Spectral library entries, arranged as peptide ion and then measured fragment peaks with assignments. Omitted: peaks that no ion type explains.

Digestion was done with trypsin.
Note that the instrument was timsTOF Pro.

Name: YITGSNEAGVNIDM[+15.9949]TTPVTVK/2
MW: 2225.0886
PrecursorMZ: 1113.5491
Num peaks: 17
543.351 4 y(5)
636.298 2 b(6)
644.398 2 y(6)
745.445 2 y(7)
765.342 7 b(7)
836.378 4 b(8)
892.486 1 y(8)
974.467 5 b(10)-H2O
992.467 4 b(10)
1007.506 5 y(9)
1106.503 1 b(11)
1219.601 2 b(12)
1234.623 3 y(11)
1461.765 4 y(14)
1848.899 3 y(18)
1949.943 7 y(19)
2226.091 100 parent
ID confidence: 99%

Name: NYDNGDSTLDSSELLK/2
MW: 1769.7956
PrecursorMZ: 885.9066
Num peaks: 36
250.121 10 a(2)
260.197 4 y(2)
261.091 4 b(2)-NH3
278.113 13 b(2)
373.279 8 y(3)
376.115 5 b(3)-NH3
393.139 22 b(3)
450.162 3 internal YDNG
502.320 6 y(4)
507.186 12 b(4)
547.175 12 b(5)-NH3
564.199 21 b(5)
589.356 18 y(5)
662.204 19 b(6)-NH3
676.383 49 y(6)
679.229 19 b(6)
738.846 5 y(14)-NH3^2
748.243 18 b(7)-H2O
766.267 14 b(7)
791.413 75 y(7)
828.877 7 y(15)^2
867.314 7 b(8)
904.496 48 y(8)
962.377 12 b(9)-H2O
987.534 4 y(9)-H2O
1005.544 26 y(9)
1092.576 21 y(10)
1093.581 28 y(10) iso1
1207.617 20 y(11)
1264.630 47 y(12)
1361.660 6 y(13)-NH3
1378.668 32 y(13)
1476.670 4 y(14)-NH3
1493.704 33 y(14)
1639.724 3 y(15)-NH3
1770.803 100 parent
ID confidence: 99%

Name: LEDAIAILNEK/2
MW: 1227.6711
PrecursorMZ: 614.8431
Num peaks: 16
358.160 36 b(3)
371.190 29 internal DAIA
373.174 9 y(3)-NH3
390.198 29 y(3)
401.203 11 a(4)
429.201 14 b(4)
486.253 7 y(4)-NH3
503.281 55 y(4)
524.263 6 b(5)-H2O
542.275 7 b(5)
669.398 8 y(6)-H2O
687.408 57 y(6)
871.516 13 y(8)
986.554 100 y(9)
1097.582 9 y(10)-H2O
1115.593 21 y(10)
ID confidence: 99%

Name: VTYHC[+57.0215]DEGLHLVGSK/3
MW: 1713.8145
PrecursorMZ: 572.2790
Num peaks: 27
291.166 43 y(3)
372.226 18 y(4)-H2O
390.235 100 y(4)
402.180 11 internal TYH
405.108 10 internal C[+57.0215]DE
407.242 15 internal HLVG
413.125 26 internal HC[+57.0215]D
421.255 18 internal GLHL
437.210 23 internal EGLH
451.219 14 y(12)^3
462.132 23 internal C[+57.0215]DEG
473.248 33 a(4)
501.251 34 b(4)
503.319 66 y(5)
576.190 10 internal YHC[+57.0215]D
599.287 10 y(11)-NH3^2
640.376 100 y(6)
667.817 9 y(12)-NH3^2
776.299 34 b(6)
810.487 33 y(8)
939.524 12 y(9)
962.383 86 b(8)
1047.454 18 a(9)
1075.446 48 b(9)
1214.586 59 y(11)
1351.640 93 y(12)
1615.746 24 y(14)
ID confidence: 99%